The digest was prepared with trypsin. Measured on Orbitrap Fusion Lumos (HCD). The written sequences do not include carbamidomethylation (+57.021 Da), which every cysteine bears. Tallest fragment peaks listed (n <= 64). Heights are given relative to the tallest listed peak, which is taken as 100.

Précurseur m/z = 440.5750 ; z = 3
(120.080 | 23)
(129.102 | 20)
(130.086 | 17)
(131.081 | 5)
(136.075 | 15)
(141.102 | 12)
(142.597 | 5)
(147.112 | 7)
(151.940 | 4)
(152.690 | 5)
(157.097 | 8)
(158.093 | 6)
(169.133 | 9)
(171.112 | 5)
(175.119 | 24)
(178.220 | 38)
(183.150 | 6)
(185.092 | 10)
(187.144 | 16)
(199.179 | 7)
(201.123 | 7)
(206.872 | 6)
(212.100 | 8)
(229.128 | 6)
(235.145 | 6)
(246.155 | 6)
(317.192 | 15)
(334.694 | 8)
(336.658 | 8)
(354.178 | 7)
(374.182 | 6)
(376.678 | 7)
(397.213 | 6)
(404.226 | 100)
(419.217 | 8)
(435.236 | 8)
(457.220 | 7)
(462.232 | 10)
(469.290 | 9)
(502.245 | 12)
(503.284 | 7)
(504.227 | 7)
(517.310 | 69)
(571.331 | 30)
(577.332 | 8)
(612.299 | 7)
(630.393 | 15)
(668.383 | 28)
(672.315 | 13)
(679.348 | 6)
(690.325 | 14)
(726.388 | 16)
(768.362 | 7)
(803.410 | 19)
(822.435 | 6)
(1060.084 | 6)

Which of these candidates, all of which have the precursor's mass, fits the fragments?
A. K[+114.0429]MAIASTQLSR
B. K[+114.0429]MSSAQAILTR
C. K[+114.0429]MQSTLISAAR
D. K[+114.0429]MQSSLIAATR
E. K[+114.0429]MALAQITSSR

Answer: C
In terms of matched b and y ions, the counts are 3 for A, 2 for B, 10 for C, 3 for D and 2 for E.

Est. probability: 99%
Peak assignments:
175.119  y1
246.155  y2
317.192  y3
404.226  y4
517.310  y5
630.393  y6
374.182  b2
502.245  b3
690.325  b5
803.410  b6
158.093  y1-NH3
229.128  y2-NH3
672.315  b5-H2O
336.658  b5-H2O 2+
201.123  int IS